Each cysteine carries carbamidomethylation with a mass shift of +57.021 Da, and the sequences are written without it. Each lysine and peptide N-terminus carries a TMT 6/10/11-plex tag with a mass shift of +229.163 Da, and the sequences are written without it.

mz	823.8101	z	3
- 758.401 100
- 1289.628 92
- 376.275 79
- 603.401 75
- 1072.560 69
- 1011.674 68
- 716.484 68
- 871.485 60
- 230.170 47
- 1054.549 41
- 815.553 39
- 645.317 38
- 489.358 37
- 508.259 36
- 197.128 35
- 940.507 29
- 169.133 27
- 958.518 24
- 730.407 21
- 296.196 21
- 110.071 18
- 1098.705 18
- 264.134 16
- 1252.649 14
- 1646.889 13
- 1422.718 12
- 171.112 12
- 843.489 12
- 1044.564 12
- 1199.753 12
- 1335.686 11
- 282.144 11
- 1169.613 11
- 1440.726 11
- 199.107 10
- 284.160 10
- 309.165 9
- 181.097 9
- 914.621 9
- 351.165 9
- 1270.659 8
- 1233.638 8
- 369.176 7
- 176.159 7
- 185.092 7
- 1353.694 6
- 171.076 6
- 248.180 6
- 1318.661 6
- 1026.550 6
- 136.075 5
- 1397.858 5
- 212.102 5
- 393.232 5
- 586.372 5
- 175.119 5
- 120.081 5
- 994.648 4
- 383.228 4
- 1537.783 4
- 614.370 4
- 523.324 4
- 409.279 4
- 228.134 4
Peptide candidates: {"YDHIISNPTTSPVVLNIK": "99%"}
PTMs: only the fixed ones
Formula: C107[13C]8H187N25[15N]2O32
Precursor error: +1.6 ppm
Backbone bonds with an ion: 17 of 17
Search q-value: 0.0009
Taxon: Nematostella vectensis
Neutral mass: 2468.408 Da
Residues the ladder does not order: none
Peak assignments:
- 110.071: imm(H)
- 136.075: imm(Y)
- 169.133: internal PV-CO
- 171.112: internal PT-CO
- 181.097: internal PT-H2O
- 185.092: internal SP
- 197.128: internal PV
- 199.107: internal PT
- 212.102: internal NP
- 228.134: internal LN
- 230.170: cleaved tag
- 284.160: internal SPV
- 296.196: internal PVV
- 376.275: y1
- 383.228: internal SPVV
- 393.232: b1
- 409.279: internal PVVL
- 489.358: y2
- 508.259: b2
- 523.324: internal PVVLN
- 586.372: y3-NH3
- 603.401: y3
- 645.317: b3
- 716.484: y4
- 730.407: a4
- 758.401: b4
- 815.553: y5
- 843.489: a5
- 871.485: b5
- 914.621: y6
- 940.507: b6-H2O
- 958.518: b6
- 994.648: y7-NH3
- 1011.674: y7
- 1044.564: a7
- 1054.549: b7-H2O
- 1072.560: b7
- 1098.705: y8
- 1169.613: b8
- 1199.753: y9
- 1252.649: b9-H2O
- 1270.659: b9
- 1353.694: b10-H2O
- 1397.858: y11
- 1440.726: b11-H2O
- 1537.783: b12-H2O

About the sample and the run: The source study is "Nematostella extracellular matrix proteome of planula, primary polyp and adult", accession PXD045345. The analysed material came from Nematostella vectensis. Experimental condition: material: decellularized mesoglea (extracellular matrix). Protease: trypsin. Instrument | Q Exactive.